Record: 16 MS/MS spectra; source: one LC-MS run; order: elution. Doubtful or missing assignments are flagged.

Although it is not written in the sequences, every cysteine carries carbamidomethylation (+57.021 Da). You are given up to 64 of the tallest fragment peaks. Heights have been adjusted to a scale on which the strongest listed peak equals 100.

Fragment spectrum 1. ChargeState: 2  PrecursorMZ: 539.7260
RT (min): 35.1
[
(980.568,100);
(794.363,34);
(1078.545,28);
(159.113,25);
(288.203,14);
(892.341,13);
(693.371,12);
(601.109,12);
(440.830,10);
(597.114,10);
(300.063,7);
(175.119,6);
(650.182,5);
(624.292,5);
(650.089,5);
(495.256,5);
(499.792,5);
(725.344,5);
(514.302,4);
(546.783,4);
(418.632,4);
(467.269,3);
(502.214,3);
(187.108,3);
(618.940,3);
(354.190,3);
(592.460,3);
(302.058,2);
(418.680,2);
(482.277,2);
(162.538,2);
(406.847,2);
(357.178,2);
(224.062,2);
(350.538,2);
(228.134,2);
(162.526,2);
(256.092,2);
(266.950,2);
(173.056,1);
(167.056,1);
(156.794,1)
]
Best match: SVS(ph)TEGFGSK, probability 0.90
Theoretical neutral mass: 1077.4380 Da | Mass error: -0.5 ppm | Bonds covered: 4 of 9 | Observed mass: 1077.437 Da
Peak identities: y5+ = 495.256 | y6+ = 624.292 | y7+ = 725.344 | y8+ = 892.341 | b2+ = 187.108 | y8-H3PO4+ = 794.363 | b4-H3PO4+ = 357.178 | a2+ = 159.113

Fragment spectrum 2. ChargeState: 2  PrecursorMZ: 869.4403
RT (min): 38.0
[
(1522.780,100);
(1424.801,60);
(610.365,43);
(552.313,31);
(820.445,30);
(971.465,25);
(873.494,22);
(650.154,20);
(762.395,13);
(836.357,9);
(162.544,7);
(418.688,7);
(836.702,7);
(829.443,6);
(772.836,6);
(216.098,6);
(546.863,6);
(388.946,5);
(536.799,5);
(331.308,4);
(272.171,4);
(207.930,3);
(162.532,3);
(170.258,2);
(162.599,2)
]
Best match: TNPPTQKPPS(ph)PPLAGR, probability 0.60
Observed mass: 1736.866 Da
Peak identities: y6+ = 610.365 | y9+ = 971.465 | y14+ = 1522.780 | b2+ = 216.098 | y9-H3PO4+ = 873.494 | y14-H3PO4+ = 1424.801 | parent-H3PO4++ = 820.445 | internal-PPTQK = 552.313

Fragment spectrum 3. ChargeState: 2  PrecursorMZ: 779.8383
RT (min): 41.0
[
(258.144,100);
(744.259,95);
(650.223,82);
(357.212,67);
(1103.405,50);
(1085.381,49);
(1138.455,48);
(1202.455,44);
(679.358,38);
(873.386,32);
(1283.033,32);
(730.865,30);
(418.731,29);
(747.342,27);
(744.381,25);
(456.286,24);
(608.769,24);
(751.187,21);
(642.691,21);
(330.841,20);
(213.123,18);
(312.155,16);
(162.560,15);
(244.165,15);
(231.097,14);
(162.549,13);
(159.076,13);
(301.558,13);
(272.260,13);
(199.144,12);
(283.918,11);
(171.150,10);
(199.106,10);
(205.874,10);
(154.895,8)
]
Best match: TGVVVETEGDM(ox)T(ph)PK, probability 0.90
Theoretical neutral mass: 1557.6634 Da | Mass error: -0.8 ppm | Bonds covered: 6 of 13 | Observed mass: 1557.662 Da
Peak identities: y2+ = 244.165 | y6+ = 744.259 | y9+ = 1103.405 | y10+ = 1202.455 | b2+ = 159.076 | b3+ = 258.144 | b4+ = 357.212 | b5+ = 456.286 | y9-H2O+ = 1085.381 | internal-VV-CO = 171.150 | internal-VV = 199.144 | internal-ET = 231.097

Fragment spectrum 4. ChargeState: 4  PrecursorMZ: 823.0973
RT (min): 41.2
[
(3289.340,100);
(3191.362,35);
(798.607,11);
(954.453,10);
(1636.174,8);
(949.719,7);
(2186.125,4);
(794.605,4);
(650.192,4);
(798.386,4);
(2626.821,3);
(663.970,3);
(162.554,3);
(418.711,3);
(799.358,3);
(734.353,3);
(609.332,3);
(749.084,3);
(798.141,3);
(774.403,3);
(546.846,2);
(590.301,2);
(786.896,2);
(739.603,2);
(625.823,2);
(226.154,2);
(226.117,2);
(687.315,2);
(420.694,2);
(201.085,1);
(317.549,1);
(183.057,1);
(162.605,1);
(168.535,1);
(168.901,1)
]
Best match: AEDKSDDASGPEHTTS(ph)DSEAPKEESSFSLR, probability 0.15; or AEDKS(ph)DDASGPEHTTSDSEAPKEESSFSLR, probability 0.10; or AEDKSDDASGPEHTTSDS(ph)EAPKEESSFSLR, probability 0.10; or AEDKSDDAS(ph)GPEHTTSDSEAPKEESSFSLR, probability 0.10
Positional isomers that this scan does not fully resolve.
Observed mass: 3288.360 Da
Peak identities, taking the likeliest candidate: y5+ = 609.332 | y8+ = 954.453 | y10++ = 590.301 | y11++ = 625.823 | b2+ = 201.085 | parent-H3PO4++++ = 798.607 | parent+ = 3289.340

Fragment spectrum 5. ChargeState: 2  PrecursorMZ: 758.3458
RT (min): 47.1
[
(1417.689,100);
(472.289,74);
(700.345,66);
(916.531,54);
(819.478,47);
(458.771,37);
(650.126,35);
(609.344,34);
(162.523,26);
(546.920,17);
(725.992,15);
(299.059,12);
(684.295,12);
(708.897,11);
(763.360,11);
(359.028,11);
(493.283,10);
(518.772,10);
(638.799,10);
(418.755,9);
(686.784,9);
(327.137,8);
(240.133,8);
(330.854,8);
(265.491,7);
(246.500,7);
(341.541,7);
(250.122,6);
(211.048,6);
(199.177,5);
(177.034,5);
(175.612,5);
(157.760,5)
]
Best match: ESSES(ph)PPIHPLSR, probability 0.90
Theoretical neutral mass: 1514.6766 Da | Mass error: +0.3 ppm | Bonds covered: 4 of 12 | Observed mass: 1514.677 Da
Peak identities: y4+ = 472.289 | y5+ = 609.344 | y7+ = 819.478 | y8+ = 916.531 | y8++ = 458.771 | y9-H3PO4++ = 493.283

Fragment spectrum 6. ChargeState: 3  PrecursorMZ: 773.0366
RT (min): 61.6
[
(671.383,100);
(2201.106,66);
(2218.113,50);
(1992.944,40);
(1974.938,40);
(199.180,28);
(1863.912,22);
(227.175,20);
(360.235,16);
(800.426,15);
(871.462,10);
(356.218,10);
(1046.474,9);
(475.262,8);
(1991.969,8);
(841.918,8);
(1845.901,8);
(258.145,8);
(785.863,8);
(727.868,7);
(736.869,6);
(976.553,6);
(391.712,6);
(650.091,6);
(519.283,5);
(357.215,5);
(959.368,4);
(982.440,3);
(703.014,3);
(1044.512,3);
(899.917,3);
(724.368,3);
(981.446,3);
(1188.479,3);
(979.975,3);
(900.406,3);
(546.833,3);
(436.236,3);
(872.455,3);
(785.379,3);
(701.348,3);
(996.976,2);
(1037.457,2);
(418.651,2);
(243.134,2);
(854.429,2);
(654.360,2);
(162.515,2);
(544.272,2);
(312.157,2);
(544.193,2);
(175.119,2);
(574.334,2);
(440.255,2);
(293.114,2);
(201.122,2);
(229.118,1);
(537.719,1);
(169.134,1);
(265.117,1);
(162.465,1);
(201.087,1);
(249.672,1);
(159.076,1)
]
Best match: LLEYLDKTSS(ph)SEAEPVDKGR, probability 0.40; or LLEYLDKTS(ph)SSEAEPVDKGR, probability 0.30; or LLEYLDKT(ph)SSSEAEPVDKGR, probability 0.25
Positional isomers that this scan does not fully resolve.
Observed mass: 2316.088 Da
Peak identities, taking the likeliest candidate: y1+ = 175.119 | y3+ = 360.235 | y4+ = 475.262 | y5+ = 574.334 | y6+ = 671.383 | y7+ = 800.426 | y8+ = 871.462 | y8++ = 436.236 | y10++ = 544.272 | y14++ = 785.863 | y16++ = 899.917 | y17++ = 981.446 | b2+ = 227.175 | b3+ = 356.218 | b4+ = 519.283 | y6-NH3+ = 654.360 | y7-H2O++ = 391.712 | y8-NH3+ = 854.429 | y14-H3PO4++ = 736.869 | y17-H3PO4+ = 1863.912 | y18-H3PO4+ = 1992.944 | y18-H3PO4++ = 996.976 | y18-NH3++ = 1037.457 | a2+ = 199.180 | internal-EA = 201.087 | internal-LD-CO = 201.122 | internal-LD = 229.118 | internal-LE = 243.134 | internal-EY-CO = 265.117 | internal-EY = 293.114 | internal-PVD = 312.157 | internal-LDK = 357.215

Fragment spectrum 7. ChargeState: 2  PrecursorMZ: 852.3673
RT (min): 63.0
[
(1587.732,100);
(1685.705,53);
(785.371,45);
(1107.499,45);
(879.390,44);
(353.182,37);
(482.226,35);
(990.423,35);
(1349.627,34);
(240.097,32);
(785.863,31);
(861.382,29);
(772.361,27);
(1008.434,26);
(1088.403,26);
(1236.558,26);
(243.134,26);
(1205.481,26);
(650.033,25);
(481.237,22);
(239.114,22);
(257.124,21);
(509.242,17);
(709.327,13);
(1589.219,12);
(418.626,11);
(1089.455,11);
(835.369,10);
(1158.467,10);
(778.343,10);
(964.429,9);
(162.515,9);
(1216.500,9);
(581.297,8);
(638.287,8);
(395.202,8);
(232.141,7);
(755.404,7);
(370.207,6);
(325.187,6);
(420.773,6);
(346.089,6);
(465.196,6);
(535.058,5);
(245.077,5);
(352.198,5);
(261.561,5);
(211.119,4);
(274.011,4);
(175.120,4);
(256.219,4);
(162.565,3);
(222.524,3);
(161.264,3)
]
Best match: QQLEVETS(ph)AENYGR, probability 0.95
Theoretical neutral mass: 1702.7200 Da | Mass error: +0.1 ppm | Bonds covered: 9 of 13 | Observed mass: 1702.720 Da
Peak identities: y1+ = 175.120 | y2+ = 232.141 | y3+ = 395.202 | y4+ = 509.242 | y5+ = 638.287 | y6+ = 709.327 | y10+ = 1205.481 | b2+ = 257.124 | b3+ = 370.207 | y7-H3PO4+ = 778.343 | y8-H3PO4+ = 879.390 | y9-H3PO4+ = 1008.434 | y9-H2O+ = 1088.403 | y10-H3PO4+ = 1107.499 | y11-H3PO4+ = 1236.558 | y12-H3PO4+ = 1349.627 | b2-H2O+ = 239.114 | b2-NH3+ = 240.097 | b3-H2O+ = 352.198 | b3-NH3+ = 353.182 | b4-H2O+ = 481.237 | b4-NH3+ = 482.226 | b5-NH3+ = 581.297 | internal-LE = 243.134

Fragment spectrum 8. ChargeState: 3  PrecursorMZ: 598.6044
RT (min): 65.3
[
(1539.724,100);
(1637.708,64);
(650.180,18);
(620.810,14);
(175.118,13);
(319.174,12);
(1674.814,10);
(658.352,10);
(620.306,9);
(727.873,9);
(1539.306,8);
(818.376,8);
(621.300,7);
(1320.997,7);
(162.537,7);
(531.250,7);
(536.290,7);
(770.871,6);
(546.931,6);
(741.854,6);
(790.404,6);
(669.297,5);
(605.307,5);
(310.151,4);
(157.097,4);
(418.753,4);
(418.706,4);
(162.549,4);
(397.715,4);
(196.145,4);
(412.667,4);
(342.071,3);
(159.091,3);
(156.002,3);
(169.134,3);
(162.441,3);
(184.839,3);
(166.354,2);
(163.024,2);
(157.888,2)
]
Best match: GVGGWS(ph)EGPRSLPDSGR, probability 0.45; or GVGGWSEGPRS(ph)LPDSGR, probability 0.45
Positional isomers that this scan does not fully resolve.
Observed mass: 1792.791 Da
Peak identities, taking the likeliest candidate: y1+ = 175.118 | y3+ = 319.174 | y5+ = 531.250 | y12++ = 669.297 | y15+ = 1637.708 | b2+ = 157.097 | y12-H3PO4++ = 620.306 | y14-H3PO4++ = 741.854 | y15-H3PO4+ = 1539.724 | immonium W = 159.091

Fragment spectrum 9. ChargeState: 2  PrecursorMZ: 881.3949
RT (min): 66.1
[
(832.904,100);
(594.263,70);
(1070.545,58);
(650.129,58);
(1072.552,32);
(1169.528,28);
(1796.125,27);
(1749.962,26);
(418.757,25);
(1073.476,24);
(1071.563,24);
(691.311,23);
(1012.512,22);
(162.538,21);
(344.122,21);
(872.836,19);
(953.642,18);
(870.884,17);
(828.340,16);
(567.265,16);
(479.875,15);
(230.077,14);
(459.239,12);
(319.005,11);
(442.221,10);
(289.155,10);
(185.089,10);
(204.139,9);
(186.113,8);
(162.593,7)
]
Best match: DNNLHPPSES(ph)PTFVK, probability 0.60; or DNNLHPPS(ph)ESPTFVK, probability 0.20; or DNNLHPPSESPT(ph)FVK, probability 0.10
Positional isomers that this scan does not fully resolve.
Observed mass: 1760.775 Da
Peak identities, taking the likeliest candidate: b2+ = 230.077 | b3+ = 344.122 | b5+ = 594.263 | b6+ = 691.311 | y10-H3PO4+ = 1070.545 | b10-H3PO4+ = 1073.476

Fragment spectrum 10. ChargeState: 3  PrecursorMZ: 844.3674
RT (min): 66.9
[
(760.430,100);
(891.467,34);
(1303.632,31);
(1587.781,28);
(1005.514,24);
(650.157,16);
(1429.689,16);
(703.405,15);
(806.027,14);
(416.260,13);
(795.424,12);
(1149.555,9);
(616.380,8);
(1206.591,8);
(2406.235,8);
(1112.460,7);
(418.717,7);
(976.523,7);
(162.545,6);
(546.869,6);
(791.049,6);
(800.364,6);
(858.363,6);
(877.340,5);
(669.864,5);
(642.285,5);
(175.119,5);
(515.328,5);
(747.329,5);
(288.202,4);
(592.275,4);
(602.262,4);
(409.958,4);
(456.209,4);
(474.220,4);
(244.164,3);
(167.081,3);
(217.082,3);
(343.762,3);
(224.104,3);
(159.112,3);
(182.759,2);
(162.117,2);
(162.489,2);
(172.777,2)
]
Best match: ESKEWSEQGS(ph)PGGSNMGSTVQLR, probability 0.98
Theoretical neutral mass: 2530.0795 Da | Mass error: +0.3 ppm | Bonds covered: 15 of 22 | Observed mass: 2530.080 Da
Peak identities: y1+ = 175.119 | y2+ = 288.202 | y3+ = 416.260 | y4+ = 515.328 | y5+ = 616.380 | y6+ = 703.405 | y7+ = 760.430 | y8+ = 891.467 | y9+ = 1005.514 | y11+ = 1149.555 | y12+ = 1206.591 | y13+ = 1303.632 | b2+ = 217.082 | b4+ = 474.220 | b6+ = 747.329 | y15-H3PO4+ = 1429.689 | b4-H2O+ = 456.209 | b5-H2O+ = 642.285 | b7-H2O+ = 858.363 | b16-H2O++ = 877.340

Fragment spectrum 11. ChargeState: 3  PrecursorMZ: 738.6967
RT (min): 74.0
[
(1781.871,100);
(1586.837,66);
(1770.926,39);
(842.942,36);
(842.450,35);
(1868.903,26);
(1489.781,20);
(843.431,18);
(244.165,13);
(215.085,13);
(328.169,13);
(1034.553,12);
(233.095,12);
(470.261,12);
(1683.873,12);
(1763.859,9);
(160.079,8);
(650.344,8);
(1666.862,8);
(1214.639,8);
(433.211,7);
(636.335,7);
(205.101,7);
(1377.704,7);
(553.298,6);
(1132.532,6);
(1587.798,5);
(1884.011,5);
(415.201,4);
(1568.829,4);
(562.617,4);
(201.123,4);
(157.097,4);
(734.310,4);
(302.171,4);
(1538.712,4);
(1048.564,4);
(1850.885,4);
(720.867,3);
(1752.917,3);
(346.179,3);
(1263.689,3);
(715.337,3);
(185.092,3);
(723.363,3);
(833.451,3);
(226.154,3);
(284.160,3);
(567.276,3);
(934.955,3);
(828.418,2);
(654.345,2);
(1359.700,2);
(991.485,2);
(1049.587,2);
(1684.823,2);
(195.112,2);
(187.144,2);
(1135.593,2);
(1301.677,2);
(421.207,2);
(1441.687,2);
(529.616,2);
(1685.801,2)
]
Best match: MTISPPPETKPTLS(ph)PSPEPK, probability 0.70; or MTISPPPETKPTLSPS(ph)PEPK, probability 0.20
Positional isomers that this scan does not fully resolve.
Observed mass: 2213.068 Da
Peak identities, taking the likeliest candidate: y2+ = 244.165 | y4+ = 470.261 | y6+ = 654.345 | y10+ = 1132.532 | y15+ = 1684.823 | y16+ = 1781.871 | y17+ = 1868.903 | y17++ = 934.955 | b2+ = 233.095 | b3+ = 346.179 | b4+ = 433.211 | y2-H2O+ = 226.154 | y6-H2O+ = 636.335 | y7-H3PO4+ = 723.363 | y10-H3PO4+ = 1034.553 | y12-H3PO4+ = 1263.689 | y14-H3PO4+ = 1489.781 | y15-H3PO4+ = 1586.837 | y16-H2O+ = 1763.859 | y16-H3PO4++ = 842.450 | y17-H3PO4+ = 1770.926 | y17-H2O+ = 1850.885 | y18-H3PO4+ = 1884.011 | b2-H2O+ = 215.085 | b3-H2O+ = 328.169 | b4-H2O+ = 415.201 | a2+ = 205.101 | internal-SP-CO = 157.097 | internal-SP = 185.092 | internal-PP = 195.112 | internal-IS = 201.123 | internal-TIS-H2O = 284.160 | internal-TIS = 302.171 | internal-PPPE = 421.207 | internal-PPETK = 553.298

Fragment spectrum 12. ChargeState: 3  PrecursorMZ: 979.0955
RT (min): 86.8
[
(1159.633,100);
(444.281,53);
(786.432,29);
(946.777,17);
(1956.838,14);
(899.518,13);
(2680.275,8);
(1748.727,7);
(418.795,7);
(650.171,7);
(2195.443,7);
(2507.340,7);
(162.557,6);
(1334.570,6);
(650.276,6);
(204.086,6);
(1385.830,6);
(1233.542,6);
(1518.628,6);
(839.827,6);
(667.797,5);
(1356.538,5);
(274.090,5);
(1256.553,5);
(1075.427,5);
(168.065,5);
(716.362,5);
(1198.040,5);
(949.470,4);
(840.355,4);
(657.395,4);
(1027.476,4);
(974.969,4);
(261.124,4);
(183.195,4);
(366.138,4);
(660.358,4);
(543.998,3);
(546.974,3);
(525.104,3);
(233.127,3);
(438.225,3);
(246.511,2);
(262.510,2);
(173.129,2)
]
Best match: KKQGSIDSDMEDS(ph)DCPYIENVPSIK, probability 0.85
Theoretical neutral mass: 2934.2664 Da | Mass error: -0.6 ppm | Bonds covered: 6 of 24 | Observed mass: 2934.265 Da
Peak identities: y4+ = 444.281 | y6+ = 657.395 | y7+ = 786.432 | y8+ = 899.518 | y10+ = 1159.633 | b12++ = 667.797 | b18++ = 1075.427 | b14-H3PO4+ = 1518.628 | internal-PY-CO = 233.127 | internal-PY = 261.124 | internal-PYIENV = 716.362

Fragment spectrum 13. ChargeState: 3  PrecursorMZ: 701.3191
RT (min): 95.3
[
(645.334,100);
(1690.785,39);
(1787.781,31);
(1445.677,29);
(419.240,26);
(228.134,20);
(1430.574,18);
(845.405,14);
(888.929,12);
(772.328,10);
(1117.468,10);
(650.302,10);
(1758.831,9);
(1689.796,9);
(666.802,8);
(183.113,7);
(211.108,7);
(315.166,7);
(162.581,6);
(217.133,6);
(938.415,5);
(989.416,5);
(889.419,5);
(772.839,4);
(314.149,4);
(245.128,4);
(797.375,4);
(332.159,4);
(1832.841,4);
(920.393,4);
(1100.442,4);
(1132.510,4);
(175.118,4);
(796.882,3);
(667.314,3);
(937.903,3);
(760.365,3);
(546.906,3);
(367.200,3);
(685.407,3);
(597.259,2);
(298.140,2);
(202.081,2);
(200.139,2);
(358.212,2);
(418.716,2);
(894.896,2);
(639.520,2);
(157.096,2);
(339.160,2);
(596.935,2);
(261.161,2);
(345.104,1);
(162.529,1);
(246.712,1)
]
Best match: LNSPFLSKQS(ph)CDPEPFR, probability 0.95
Theoretical neutral mass: 2100.9340 Da | Mass error: +0.7 ppm | Bonds covered: 9 of 16 | Observed mass: 2100.935 Da
Peak identities: y1+ = 175.118 | y3+ = 419.240 | y5+ = 645.334 | y6+ = 760.365 | y7+ = 920.393 | y11+ = 1430.574 | y12++ = 772.328 | y14+ = 1787.781 | y15++ = 937.903 | b2+ = 228.134 | b3+ = 315.166 | y8-H3PO4+ = 989.416 | y9-H3PO4+ = 1117.468 | y11-H3PO4++ = 666.802 | y12-H3PO4+ = 1445.677 | y13-H3PO4++ = 796.882 | y14-H3PO4+ = 1689.796 | y14-H3PO4++ = 845.405 | y15-H3PO4++ = 888.929 | b2-NH3+ = 211.108 | b3-NH3+ = 298.140 | a2+ = 200.139 | internal-NS = 202.081 | internal-PF-CO = 217.133 | internal-PF = 245.128 | internal-FL = 261.161 | internal-SPF-H2O = 314.149 | internal-SPF = 332.159 | internal-PFL = 358.212

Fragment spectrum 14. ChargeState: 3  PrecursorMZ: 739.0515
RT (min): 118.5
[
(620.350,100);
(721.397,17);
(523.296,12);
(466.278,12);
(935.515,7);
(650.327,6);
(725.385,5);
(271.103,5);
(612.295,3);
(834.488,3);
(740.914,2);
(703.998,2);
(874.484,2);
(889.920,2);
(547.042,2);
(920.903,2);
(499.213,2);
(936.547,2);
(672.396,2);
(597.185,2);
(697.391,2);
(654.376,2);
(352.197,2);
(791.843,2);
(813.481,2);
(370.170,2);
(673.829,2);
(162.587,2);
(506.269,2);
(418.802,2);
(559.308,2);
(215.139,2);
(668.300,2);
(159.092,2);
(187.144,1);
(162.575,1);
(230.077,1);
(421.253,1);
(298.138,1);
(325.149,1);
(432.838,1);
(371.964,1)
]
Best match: S(ph)NSVEIIKESLTLTPGPPPR, probability 0.60; or SNS(ph)VEIIKESLTLTPGPPPR, probability 0.40
Positional isomers that this scan does not fully resolve.
Observed mass: 2214.133 Da
Peak identities, taking the likeliest candidate: y4+ = 466.278 | y5+ = 523.296 | y6+ = 620.350 | y7+ = 721.397 | y8+ = 834.488 | y9+ = 935.515 | y16++ = 874.484 | b5+ = 597.185 | y3-NH3+ = 352.197 | y5-NH3+ = 506.269 | b3-H3PO4+ = 271.103 | b4-H3PO4+ = 370.170 | b5-H3PO4+ = 499.213 | b6-H3PO4+ = 612.295 | b7-H3PO4+ = 725.385 | internal-LT-CO = 187.144 | internal-LT = 215.139

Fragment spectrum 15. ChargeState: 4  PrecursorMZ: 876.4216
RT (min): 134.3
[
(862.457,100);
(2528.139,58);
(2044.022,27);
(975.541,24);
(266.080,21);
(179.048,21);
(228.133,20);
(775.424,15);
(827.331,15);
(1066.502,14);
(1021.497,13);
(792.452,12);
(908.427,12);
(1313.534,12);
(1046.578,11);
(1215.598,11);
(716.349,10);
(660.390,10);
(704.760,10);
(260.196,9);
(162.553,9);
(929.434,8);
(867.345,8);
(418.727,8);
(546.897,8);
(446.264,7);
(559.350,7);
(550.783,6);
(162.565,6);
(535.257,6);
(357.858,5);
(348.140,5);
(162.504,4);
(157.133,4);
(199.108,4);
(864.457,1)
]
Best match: VQSAVS(ph)GPPHADRQLSEGSSSALDALSDTLADIK, probability 0.15; or VQSAVSGPPHADRQLS(ph)EGSSSALDALSDTLADIK, probability 0.15; or VQS(ph)AVSGPPHADRQLSEGSSSALDALSDTLADIK, probability 0.15; or VQSAVSGPPHADRQLSEGSSS(ph)ALDALSDTLADIK, probability 0.15
Positional isomers that this scan does not fully resolve.
Observed mass: 3501.657 Da
Peak identities, taking the likeliest candidate: y2+ = 260.196 | y4+ = 446.264 | y5+ = 559.350 | y6+ = 660.390 | y7+ = 775.424 | y8+ = 862.457 | y9+ = 975.541 | y10+ = 1046.578 | b2+ = 228.133 | b25+ = 2528.139 | b25-H3PO4++ = 1215.598

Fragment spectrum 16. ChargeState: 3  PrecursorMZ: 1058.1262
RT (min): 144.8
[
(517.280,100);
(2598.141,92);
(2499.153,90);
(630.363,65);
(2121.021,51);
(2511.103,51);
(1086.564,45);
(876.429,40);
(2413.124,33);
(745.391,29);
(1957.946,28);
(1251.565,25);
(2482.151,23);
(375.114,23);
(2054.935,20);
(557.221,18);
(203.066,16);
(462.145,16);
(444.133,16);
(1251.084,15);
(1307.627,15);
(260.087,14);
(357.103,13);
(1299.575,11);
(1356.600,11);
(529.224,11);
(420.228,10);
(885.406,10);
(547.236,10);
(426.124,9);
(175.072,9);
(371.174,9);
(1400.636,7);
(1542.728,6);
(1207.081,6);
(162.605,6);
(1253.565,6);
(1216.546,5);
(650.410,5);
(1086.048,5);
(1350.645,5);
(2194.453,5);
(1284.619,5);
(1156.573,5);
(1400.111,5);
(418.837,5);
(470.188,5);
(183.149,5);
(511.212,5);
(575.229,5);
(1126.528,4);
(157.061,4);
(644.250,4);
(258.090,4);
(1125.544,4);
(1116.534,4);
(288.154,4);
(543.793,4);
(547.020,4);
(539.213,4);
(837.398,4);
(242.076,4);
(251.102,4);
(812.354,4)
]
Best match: SDGDSISYEYSSLKEEES(ph)PIMDLPCLK, probability 0.98
Theoretical neutral mass: 3171.3553 Da | Mass error: +0.5 ppm | Bonds covered: 13 of 26 | Observed mass: 3171.357 Da
Peak identities: y3+ = 420.228 | y4+ = 517.280 | y5+ = 630.363 | y6+ = 745.391 | y7+ = 876.429 | y9+ = 1086.564 | y9++ = 543.793 | y10+ = 1253.565 | y20+ = 2511.103 | y21+ = 2598.141 | y21++ = 1299.575 | b2+ = 203.066 | b3+ = 260.087 | b4+ = 375.114 | b5+ = 462.145 | b6+ = 575.229 | y13-H3PO4+ = 1542.728 | y17-H3PO4+ = 1957.946 | y18-H3PO4+ = 2121.021 | y19-H3PO4++ = 1125.544 | y20-H3PO4+ = 2413.124 | y23-H3PO4++ = 1350.645 | b3-H2O+ = 242.076 | b4-H2O+ = 357.103 | b5-H2O+ = 444.133 | b6-H2O+ = 557.221 | b7-H2O+ = 644.250 | a2+ = 175.072 | a6+ = 547.236 | internal-SY = 251.102 | internal-PC = 258.090 | internal-SIS = 288.154 | internal-LPC = 371.174

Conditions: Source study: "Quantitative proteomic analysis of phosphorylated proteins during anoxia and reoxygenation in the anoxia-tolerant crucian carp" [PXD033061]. The sample comes from Carassius carassius. The study asks how protein phosphorylation in the brain and liver of the anoxia-tolerant crucian carp changes during anoxia and reoxygenation. Fish were kept 5 days in normoxia, 5 days in anoxia, or 5 days in anoxia followed by 1 day of reoxygenation, and phosphopeptides were quantified label-free. This deposit holds only brain runs. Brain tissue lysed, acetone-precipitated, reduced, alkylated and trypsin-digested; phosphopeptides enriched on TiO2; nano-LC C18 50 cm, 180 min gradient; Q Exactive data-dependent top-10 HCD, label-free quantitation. Conditions of this sample: material: brain; extract: phosphopeptides (TiO2 enrichment). Protein digestion was performed with trypsin. Recorded on Q Exactive.